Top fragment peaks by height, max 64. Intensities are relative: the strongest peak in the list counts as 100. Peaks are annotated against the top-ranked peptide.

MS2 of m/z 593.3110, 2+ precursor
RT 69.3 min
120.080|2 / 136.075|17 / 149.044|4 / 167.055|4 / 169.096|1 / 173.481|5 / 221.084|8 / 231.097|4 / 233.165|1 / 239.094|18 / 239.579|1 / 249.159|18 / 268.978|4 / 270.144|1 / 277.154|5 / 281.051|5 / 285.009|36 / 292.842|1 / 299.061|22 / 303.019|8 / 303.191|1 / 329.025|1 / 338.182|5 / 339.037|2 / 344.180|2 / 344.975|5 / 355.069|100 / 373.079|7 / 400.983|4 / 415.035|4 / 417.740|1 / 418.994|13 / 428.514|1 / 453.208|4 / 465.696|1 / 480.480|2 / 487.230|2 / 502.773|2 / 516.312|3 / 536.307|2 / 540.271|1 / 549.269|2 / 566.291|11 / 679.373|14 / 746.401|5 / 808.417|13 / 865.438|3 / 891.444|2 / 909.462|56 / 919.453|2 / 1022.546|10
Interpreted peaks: 136.08 is immonium Y | 249.16 is a2 | 277.15 is b2 | 338.18 is y2 | 344.18 is int LTE | 453.21 is y3 | 502.77 is b8^2 | 549.27 is y4-NH3 | 566.29 is y4 | 679.37 is y5 | 808.42 is y6 | 891.44 is y7-H2O | 909.46 is y7 | 1022.55 is y8
Suggested sequence: YLTELIDRY, 99%
Elemental formula: C55H84N12O17
Precursor mass error: -0.2 ppm
Cleavages seen: 8 of 8
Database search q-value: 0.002
Observed mass: 1184.607 Da
Stretches of unproven order: none

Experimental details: Organism of origin: Homo sapiens. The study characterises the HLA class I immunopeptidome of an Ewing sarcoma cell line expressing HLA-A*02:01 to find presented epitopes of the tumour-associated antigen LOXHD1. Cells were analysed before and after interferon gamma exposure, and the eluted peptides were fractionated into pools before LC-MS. Sample details: run type: fraction series; strain: SK-N-MC expressing HLA-A*02:01; material: cells; health: Ewing sarcoma; treatment: untreated; extract: HLA class I peptides (bb7.2 immunoprecipitation); fraction: 4. Enzyme field: none; sample not digested. The instrument in this experiment was Orbitrap Fusion.